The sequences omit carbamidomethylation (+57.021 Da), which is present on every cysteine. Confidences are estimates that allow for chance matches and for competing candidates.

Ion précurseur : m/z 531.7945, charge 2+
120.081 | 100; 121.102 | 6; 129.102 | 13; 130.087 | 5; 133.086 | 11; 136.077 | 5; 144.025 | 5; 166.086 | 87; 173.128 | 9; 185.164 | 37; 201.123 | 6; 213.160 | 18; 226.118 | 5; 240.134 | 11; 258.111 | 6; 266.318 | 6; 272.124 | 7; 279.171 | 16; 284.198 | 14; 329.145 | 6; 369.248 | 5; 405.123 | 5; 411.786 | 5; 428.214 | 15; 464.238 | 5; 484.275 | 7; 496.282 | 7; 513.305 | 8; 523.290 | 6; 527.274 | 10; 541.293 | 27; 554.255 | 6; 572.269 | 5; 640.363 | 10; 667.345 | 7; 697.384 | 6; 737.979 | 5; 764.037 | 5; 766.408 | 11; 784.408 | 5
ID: IVAAEGVGSLF
How sure: 99%
Mods: none | Error: -1.2 ppm | Intensity explained: 71% | Bonds covered: 8 of 10 | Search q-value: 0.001 | Source protein: ADP,ATP carrier protein 2 (PET9, P18239) | Organism: Saccharomyces cerevisiae | Measured neutral mass: 1061.574 Da | Specificity: one end was not made by the enzyme | Order not fixed by the main ion series: I1-V2, A4-E5
Peak annotations: immonium F (120.08) | y1 (166.09) | a2 (185.16) | b6 (541.29) | b2 (213.16) | y2 (279.17) | b3 (284.20) | b9-18 (766.41) | b7 (640.36) | internal SL-28 (173.13) | a6 (513.31) | b5 (484.28) | internal AAE (272.12) | precursor-17^2+ (523.29) | internal SL (201.12) | b8 (697.38) | internal AAEG (329.15) | b9 (784.41)

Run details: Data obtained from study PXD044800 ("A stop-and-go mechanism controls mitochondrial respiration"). Sample: Saccharomyces cerevisiae. Cleavage enzyme: trypsin. Data acquired on Orbitrap Exploris 480.